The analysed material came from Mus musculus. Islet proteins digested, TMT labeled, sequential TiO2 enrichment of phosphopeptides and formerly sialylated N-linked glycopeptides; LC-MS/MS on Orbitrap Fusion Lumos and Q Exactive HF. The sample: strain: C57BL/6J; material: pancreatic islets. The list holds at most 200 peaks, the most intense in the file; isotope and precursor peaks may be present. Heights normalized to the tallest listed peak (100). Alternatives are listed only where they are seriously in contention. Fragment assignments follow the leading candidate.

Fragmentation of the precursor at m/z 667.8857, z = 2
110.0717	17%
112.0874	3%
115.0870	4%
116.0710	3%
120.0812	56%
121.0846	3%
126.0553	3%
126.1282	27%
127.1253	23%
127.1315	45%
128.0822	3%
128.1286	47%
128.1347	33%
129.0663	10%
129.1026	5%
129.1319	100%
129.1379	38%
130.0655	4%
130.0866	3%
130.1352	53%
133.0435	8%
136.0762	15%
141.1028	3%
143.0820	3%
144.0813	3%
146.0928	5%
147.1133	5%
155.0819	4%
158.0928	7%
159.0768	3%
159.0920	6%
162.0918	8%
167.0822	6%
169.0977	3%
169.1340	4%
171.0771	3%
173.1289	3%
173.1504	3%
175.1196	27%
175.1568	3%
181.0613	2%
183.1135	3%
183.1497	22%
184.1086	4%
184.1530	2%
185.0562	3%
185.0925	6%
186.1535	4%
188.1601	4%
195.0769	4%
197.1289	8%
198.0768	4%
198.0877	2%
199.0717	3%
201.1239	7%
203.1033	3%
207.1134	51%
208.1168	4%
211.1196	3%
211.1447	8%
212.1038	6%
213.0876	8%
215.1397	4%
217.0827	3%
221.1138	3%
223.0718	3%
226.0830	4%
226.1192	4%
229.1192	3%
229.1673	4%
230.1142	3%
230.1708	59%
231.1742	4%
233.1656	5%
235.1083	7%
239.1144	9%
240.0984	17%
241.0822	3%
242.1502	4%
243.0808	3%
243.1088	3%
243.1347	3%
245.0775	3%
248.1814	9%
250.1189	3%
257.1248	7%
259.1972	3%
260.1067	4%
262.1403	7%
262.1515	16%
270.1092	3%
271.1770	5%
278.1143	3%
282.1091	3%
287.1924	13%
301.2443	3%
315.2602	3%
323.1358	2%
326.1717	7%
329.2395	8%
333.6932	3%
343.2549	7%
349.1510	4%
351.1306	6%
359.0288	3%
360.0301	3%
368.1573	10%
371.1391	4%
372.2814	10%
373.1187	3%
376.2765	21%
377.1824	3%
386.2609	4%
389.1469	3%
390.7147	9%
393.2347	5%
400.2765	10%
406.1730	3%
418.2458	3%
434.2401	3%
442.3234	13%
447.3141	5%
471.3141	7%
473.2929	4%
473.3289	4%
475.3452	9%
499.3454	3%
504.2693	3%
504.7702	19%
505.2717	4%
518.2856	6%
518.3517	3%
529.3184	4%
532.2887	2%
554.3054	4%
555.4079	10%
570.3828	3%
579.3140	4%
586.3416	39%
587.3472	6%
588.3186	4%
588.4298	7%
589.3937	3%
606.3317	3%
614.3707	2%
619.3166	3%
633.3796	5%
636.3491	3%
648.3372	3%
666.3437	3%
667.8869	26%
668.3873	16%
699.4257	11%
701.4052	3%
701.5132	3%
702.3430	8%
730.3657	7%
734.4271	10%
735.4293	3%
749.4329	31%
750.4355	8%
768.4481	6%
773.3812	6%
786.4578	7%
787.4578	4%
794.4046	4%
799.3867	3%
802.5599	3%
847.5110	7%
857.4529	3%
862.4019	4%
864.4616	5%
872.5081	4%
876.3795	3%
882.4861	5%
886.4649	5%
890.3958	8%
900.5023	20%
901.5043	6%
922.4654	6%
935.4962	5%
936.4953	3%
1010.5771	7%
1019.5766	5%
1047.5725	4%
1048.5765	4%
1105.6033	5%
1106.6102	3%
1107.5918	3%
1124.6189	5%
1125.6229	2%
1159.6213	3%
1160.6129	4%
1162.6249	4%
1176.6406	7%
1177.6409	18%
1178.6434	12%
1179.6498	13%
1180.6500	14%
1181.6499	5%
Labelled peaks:
m/z 175.12: y1 +R
m/z 636.35: y5
m/z 749.43: y6 +L
m/z 864.46: y7 +N[+0.9840]
m/z 935.50: y8 +A
m/z 287.19: b1 +[+229.1629]-G
m/z 400.28: b2 +I
m/z 471.31: b3 +A
m/z 586.34: b4 +N[+0.9840]
m/z 699.43: b5 +L
m/z 786.46: b6 +S
m/z 900.50: b7 +N
m/z 1047.57: b8 +F
m/z 158.09: y1-NH3
m/z 271.18: y2-NH3
m/z 418.25: y3-NH3
m/z 532.29: y4-NH3
m/z 619.32: y5-NH3
m/z 768.45: b6-H2O
m/z 882.49: b7-H2O
m/z 259.20: a1
m/z 372.28: a2
m/z 872.51: a7
m/z 1019.58: a8
m/z 667.89: parent^2
m/z 349.15: int(SNF)
m/z 112.09: imm R-NH3
m/z 120.08: imm F
m/z 230.17: intact tag
m/z 126.13: reporter ion
m/z 127.13: reporter ion
m/z 127.13: reporter ion
m/z 128.13: reporter ion
m/z 128.13: reporter ion
m/z 129.13: reporter ion
m/z 129.14: reporter ion
m/z 130.14: reporter ion
m/z 121.08: imm F iso1
m/z 231.17: intact tag iso1
m/z 587.35: b4 iso1
m/z 668.39: parent^2 iso1
m/z 750.44: y6 iso1
m/z 787.46: b6 iso1
m/z 901.50: b7 iso1
m/z 936.50: y8 iso1
m/z 1048.58: b8 iso1
Possible peptides:
  [+229.1629]-GIAN[+0.9840]LSNFIR (prob. 0.99)
Modified residues: a TMT 6/10/11-plex tag on the N-terminus and deamidation on N4
Calculated monoisotopic mass: 1333.7557 Da
Precursor error: +0.9 ppm
Intensity explained: 48%
Bond coverage: 9 of 9
Protein: Tyrosine-protein phosphatase non-receptor type substrate 1 (Sirpa, P97797)
Location: 243-252
Precursor neutral mass: 1333.757 Da
Stretches of unproven order: none